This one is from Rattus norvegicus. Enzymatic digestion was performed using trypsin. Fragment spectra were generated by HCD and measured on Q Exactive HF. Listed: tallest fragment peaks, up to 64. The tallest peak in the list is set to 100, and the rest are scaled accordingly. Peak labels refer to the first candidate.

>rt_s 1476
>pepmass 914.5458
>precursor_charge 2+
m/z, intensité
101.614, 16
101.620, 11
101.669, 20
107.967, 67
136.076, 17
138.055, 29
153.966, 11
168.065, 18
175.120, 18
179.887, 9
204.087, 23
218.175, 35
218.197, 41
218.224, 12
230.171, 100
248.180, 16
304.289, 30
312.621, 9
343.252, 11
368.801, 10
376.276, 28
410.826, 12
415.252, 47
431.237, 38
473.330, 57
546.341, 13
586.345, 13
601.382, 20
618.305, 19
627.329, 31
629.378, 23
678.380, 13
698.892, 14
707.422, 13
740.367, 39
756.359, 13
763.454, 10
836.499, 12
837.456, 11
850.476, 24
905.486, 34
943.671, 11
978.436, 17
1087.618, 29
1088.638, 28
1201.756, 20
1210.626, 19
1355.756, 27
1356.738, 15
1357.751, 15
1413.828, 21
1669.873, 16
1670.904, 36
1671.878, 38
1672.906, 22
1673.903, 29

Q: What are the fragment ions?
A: y1 at 376.28, y2 at 473.33, y4 at 943.67, y6 at 1201.76, y6 2+ at 601.38, y8 at 1413.83, y8 2+ at 707.42, b2 at 415.25, b4 at 627.33, b8 at 1355.76, b8 2+ at 678.38, intact tag at 230.17

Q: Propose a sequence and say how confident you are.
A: [TMT6plex]-GQPDEELK[TMT6plex]PK[TMT6plex]
Probability: 0.99
Runners-up: none

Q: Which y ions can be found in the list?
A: y1, y2, y4, y6 and y8.